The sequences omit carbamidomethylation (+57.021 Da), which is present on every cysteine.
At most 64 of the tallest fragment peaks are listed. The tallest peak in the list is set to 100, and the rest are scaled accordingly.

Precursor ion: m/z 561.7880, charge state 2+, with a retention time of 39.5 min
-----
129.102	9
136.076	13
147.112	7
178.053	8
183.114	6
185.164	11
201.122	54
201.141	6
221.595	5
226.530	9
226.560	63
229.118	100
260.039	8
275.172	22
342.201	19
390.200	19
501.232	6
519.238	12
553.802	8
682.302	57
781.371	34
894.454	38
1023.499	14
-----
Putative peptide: VELVYEDGAK 99%
Modified residues: none; Molecular formula: C50H79N11O18; Intensity explained: 76%; Bond coverage: 8 of 9; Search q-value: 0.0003; Source protein: Polyamine aminopropyltransferase (speE, A0A1M7SWV7); Taxon: Fervidobacterium gondwanense
Assigned peaks:
-----
129.102	9 y1-H2O+
136.076	13 imm(Y)
147.112	7 y1+
178.053	8 none
183.114	6 none
185.164	11 none
201.122	54 a2+
201.141	6 none
221.595	5 none
226.530	9 none
226.560	63 none
229.118	100 b2+
260.039	8 none
275.172	22 y3+
342.201	19 b3+
390.200	19 y4+
501.232	6 y5-H2O+
519.238	12 y5+
553.802	8 none
682.302	57 y6+
781.371	34 y7+
894.454	38 y8+
1023.499	14 y9+
-----

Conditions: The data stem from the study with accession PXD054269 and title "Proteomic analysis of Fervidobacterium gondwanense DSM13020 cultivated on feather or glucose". Species sampled: Fervidobacterium gondwanense DSM 13020. The sample: strain: DSM 13020; genome: CP126501. Cleavage enzyme: trypsin. The instrument used was Orbitrap Exploris 480.